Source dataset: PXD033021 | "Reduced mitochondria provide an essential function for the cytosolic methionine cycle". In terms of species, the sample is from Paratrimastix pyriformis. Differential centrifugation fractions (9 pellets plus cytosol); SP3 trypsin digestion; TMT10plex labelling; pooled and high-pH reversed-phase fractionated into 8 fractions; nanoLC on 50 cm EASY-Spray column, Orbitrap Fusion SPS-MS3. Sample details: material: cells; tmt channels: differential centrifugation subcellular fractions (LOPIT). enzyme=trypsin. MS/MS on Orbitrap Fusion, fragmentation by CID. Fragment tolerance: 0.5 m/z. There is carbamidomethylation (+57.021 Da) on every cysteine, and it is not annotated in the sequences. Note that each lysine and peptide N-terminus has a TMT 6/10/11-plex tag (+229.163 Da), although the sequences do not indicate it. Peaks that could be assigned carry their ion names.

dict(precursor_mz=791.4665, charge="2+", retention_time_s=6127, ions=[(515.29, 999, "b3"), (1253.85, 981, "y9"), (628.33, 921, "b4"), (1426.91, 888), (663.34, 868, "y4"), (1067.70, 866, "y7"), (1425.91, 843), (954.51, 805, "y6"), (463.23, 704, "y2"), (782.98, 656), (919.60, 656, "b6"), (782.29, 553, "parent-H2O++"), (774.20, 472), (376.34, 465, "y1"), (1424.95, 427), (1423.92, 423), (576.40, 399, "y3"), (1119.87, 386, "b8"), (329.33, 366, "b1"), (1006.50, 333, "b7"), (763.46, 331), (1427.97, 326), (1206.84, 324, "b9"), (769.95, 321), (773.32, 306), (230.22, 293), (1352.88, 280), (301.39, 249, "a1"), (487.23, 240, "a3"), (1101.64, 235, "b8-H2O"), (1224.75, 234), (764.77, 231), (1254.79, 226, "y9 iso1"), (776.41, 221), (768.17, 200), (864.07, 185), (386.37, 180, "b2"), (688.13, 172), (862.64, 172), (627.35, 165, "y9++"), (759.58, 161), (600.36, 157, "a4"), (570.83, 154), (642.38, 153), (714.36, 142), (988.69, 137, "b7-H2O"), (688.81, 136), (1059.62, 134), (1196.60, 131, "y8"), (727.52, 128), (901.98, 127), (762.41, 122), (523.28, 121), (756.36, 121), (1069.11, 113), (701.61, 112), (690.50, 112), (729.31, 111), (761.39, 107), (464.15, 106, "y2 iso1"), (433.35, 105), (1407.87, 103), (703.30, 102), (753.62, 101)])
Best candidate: VGELYQSISK (very high, 99%)
Molecular formula: C66[13C]8H122N14[15N]2O21 | Calculated monoisotopic mass: 1580.9180 Da | Matched intensity: 55% | From protein: Ubiquitin-activating enzyme E1 1 (PAPYR_7259, A0ABQ8UDI7) | Organism: Paratrimastix pyriformis | Measured neutral mass: 1580.918 Da | Order not fixed by the main ion series: Y5-Q6